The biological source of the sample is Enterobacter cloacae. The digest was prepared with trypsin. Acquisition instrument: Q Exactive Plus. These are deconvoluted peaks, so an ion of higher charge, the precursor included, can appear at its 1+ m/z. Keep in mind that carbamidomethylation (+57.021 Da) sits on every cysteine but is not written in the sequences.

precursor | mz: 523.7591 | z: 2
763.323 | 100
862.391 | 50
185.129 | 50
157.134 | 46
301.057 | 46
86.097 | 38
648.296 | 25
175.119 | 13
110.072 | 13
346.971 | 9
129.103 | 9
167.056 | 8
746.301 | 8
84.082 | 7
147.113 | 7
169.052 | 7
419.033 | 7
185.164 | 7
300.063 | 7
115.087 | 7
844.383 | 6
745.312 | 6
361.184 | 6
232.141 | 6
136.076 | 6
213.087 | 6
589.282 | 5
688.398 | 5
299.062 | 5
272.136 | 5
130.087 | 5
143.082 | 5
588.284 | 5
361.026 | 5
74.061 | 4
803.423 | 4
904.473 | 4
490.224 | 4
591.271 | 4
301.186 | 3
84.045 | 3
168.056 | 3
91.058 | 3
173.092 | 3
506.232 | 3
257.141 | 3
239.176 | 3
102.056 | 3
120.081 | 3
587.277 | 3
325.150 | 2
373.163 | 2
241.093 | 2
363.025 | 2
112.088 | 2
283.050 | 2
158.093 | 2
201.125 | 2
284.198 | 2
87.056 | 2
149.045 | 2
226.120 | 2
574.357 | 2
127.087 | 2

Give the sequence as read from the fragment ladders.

The precursor ion at m/z 523.7591 carries charge 2+, so its neutral mass is 1045.504 Da.

y ladder as read from the C-terminus, with water plus a proton (19.018) as the base:
y1 175.119: +156.101 = R
y2 232.141: +57.022 = G
y3 361.184: +129.043 = E
y4 490.224: +129.040 = E
y5 591.271: +101.047 = T
y6 648.296: +57.025 = G
y7 763.323: +115.027 = maybe D
y8 862.391: +99.068 = V
Interval from the last y ion to the full peptide (MH+): 184.12 = tentatively A + L/I, order unknown

b ladder, starting at 1.007 for a proton, read from the N-terminus:
b2 185.129: +184.122 = tentatively A + L/I, order unknown
b3 284.198: +99.069 = V

From these steps alone: <gap 184.122>V<gap 115.027>GTEEGR.

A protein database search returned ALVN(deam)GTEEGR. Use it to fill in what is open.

- AL: calculated 184.121, observed 184.122
- N(deam): calculated 115.027, observed 115.027
Total: 1045.504 Da calculated, 1045.504 Da from the precursor.

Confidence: high, 99%
Annotated peaks:
74.061	immonium T
84.045	immonium E-H2O
86.097	immonium L/I
102.056	immonium E
112.088	immonium R-NH3
157.134	a2
158.093	y1-NH3
175.119	y1
185.129	b2
232.141	y2
284.198	b3
361.184	y3
373.163	y7-H2O++
490.224	y4
591.271	y5
648.296	y6
745.312	y7-H2O
746.301	y7-NH3
763.323	y7
844.383	y8-H2O
862.391	y8